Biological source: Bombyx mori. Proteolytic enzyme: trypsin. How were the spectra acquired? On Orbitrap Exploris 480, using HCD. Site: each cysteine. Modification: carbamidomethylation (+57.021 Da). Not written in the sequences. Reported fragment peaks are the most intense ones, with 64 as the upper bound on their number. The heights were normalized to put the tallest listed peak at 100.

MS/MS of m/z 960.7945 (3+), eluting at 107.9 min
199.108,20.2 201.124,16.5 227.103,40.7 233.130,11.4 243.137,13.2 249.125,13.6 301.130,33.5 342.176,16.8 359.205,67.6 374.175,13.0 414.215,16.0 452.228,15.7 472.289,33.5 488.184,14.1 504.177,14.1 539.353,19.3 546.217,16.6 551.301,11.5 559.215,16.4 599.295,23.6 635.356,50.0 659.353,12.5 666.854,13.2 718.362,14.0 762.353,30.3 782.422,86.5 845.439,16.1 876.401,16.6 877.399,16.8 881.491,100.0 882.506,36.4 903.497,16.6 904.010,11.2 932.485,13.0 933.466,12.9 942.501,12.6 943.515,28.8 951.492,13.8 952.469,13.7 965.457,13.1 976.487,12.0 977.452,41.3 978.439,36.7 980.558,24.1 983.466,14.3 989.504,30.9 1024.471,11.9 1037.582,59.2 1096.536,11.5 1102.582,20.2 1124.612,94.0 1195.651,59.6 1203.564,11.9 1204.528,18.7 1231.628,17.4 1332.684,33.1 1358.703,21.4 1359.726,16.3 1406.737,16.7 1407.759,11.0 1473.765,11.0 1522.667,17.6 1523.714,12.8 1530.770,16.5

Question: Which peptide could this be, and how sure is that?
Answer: {"YHLNAYNTPEFGN(+0.98)YASGVVFYLPSR": "98%"}

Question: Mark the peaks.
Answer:
359.205 → y(3)
472.289 → y(4)
635.356 → y(5)
782.422 → y(6)
881.491 → y(7)
980.558 → y(8)
1037.582 → y(9)
1124.612 → y(10)
1195.651 → y(11)
1358.703 → y(12)
1530.770 → y(14)
952.469 → y(17)²⁺
301.130 → b(2)
414.215 → b(3)
599.295 → b(5)
762.353 → b(6)
876.401 → b(7)
977.452 → b(8)
1522.667 → b(13)
342.176 → y(3)-NH3
199.108 → int(TP)
227.103 → int(PE)
374.175 → int(PEF)
877.399 → b(7) M+1